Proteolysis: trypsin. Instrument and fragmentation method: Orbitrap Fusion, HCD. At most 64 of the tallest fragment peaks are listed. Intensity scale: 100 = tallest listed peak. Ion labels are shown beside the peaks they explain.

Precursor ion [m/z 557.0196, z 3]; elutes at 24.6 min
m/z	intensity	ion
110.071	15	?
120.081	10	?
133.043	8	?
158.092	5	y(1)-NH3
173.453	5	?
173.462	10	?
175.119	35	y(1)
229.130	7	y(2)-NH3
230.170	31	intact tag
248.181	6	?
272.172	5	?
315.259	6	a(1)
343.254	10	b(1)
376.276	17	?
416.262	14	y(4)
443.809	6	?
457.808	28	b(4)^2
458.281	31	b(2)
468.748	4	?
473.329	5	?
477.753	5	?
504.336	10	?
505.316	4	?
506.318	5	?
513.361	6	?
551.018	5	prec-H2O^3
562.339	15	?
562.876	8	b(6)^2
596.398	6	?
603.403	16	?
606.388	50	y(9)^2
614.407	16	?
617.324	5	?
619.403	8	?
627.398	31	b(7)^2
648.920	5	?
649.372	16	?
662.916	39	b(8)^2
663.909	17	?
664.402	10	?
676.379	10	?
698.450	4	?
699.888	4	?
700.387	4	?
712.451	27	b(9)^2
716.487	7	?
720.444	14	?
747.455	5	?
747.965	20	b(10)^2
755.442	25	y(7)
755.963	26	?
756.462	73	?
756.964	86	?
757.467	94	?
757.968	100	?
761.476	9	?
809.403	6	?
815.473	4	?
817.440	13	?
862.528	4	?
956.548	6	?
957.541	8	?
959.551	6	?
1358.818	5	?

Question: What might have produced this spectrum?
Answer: (+229.16)-LDVK(+229.16)PLEAVAR
Est. probability: 99%
Likely interfering peptide: (+229.16)-VIATFTC(+57.02)SGEK(+229.16) (3+, m/z 557.64): y(1) 376.276, y(2) 505.316, b(3) 513.361, y(3) 562.339, b(4) 614.407, y(4) 649.372, b(5) 761.476, y(5) 809.403, b(6) 862.528